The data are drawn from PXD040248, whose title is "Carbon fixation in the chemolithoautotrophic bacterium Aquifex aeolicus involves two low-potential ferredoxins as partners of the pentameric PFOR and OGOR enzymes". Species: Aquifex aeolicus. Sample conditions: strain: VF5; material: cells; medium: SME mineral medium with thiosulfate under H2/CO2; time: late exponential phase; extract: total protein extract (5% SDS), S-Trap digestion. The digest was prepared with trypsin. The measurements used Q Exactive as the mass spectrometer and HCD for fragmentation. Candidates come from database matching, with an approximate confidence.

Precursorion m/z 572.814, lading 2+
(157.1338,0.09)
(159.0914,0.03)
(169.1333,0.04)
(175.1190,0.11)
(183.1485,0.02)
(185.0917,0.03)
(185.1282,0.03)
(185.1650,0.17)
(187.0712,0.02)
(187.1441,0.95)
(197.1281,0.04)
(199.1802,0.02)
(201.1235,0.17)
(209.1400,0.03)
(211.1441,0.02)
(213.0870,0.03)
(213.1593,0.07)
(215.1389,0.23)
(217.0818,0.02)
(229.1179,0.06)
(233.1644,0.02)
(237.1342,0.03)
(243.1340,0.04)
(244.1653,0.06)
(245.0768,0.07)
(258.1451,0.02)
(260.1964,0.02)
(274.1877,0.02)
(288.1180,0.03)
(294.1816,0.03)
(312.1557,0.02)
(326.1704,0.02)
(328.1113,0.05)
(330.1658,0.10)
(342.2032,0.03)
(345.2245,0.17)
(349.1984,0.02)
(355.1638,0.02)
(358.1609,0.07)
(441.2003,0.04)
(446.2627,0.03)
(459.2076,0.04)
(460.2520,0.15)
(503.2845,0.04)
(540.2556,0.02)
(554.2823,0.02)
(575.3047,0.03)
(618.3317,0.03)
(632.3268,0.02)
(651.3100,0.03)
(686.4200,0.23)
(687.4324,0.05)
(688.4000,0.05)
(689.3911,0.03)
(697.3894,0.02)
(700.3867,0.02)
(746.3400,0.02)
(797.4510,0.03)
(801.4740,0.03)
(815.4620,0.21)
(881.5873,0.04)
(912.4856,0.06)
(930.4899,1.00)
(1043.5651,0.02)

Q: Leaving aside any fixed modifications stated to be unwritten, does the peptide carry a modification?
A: No modification to report.

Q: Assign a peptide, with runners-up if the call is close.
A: TLDELIDAVR 0.99

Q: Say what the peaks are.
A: {"175.1190": "y1", "187.0712": "int DA", "187.1441": "a2", "197.1281": "b2-H2O", "201.1235": "int LD-CO", "215.1389": "b2", "217.0818": "int DE-CO", "229.1179": "int LD", "243.1340": "int EL", "245.0768": "int DE", "274.1877": "y2", "312.1557": "b3-H2O", "330.1658": "b3", "342.2032": "int LID", "345.2245": "y3", "358.1609": "int LDE", "441.2003": "b4-H2O", "459.2076": "b4", "460.2520": "y4", "554.2823": "b5-H2O", "686.4200": "y6", "797.4510": "y7-H2O", "815.4620": "y7", "912.4856": "y8-H2O", "930.4899": "y8", "1043.5651": "y9"}

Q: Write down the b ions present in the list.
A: b2, b3 and b4.

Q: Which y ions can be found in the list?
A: y1, y2, y3, y4, y6, y7, y8 and y9.

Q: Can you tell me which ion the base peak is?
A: The identity of the m/z 930.4899 peak is y8: the last 8 residues (DELIDAVR), charge 1+.

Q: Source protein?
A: Peptidoglycan associated lipoprotein (pal, O67903), residues 118 to 127.